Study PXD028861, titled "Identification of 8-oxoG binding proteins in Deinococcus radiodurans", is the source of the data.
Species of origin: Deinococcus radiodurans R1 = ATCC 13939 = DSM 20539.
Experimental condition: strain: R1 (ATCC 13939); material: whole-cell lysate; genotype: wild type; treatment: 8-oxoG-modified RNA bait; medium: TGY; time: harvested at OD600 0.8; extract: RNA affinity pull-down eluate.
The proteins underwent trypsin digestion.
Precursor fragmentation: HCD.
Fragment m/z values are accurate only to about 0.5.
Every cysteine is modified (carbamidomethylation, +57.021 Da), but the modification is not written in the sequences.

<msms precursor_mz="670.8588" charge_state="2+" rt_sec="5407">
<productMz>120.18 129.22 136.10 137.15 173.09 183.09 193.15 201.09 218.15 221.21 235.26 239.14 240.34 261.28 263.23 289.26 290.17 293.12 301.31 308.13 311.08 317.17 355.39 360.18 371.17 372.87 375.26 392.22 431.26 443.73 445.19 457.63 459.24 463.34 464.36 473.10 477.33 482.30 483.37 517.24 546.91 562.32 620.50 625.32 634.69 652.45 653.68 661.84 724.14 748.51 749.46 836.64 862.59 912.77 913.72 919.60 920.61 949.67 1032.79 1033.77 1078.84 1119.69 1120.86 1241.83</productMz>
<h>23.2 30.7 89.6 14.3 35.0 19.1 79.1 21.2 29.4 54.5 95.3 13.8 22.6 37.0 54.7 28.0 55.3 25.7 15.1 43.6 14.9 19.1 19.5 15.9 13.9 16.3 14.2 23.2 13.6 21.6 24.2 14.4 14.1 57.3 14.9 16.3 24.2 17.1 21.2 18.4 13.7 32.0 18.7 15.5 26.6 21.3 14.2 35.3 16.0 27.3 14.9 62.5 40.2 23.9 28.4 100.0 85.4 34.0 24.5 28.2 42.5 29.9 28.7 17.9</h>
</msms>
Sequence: VYELSEFLVNK
How sure: 99%
Mods: none
Molecular formula: C63H97N13O19
Error: +0.5 ppm
Matched intensity: 31%
Backbone bonds with an ion: 6 of 10
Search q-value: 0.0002
Protein match: Fumarate reductase-related protein (DR_1907, Q9RT58)
Position in protein: 110-120
Precursor neutral mass: 1339.703 Da
Residues whose order the peaks leave open: S5-E6, F7-V9, N10-K11
Peak identities:
y2	261.28
y5	620.50
y5++	311.08
y7	836.64
y8	949.67
y9	1078.84
y10	1241.83
b2	263.23
b3	392.22
y1-H2O	129.22
a2	235.26
a4	477.33
y6++ or b3-NH3	375.26
precursor-H2O++	661.84
imm F	120.18
imm Y	136.10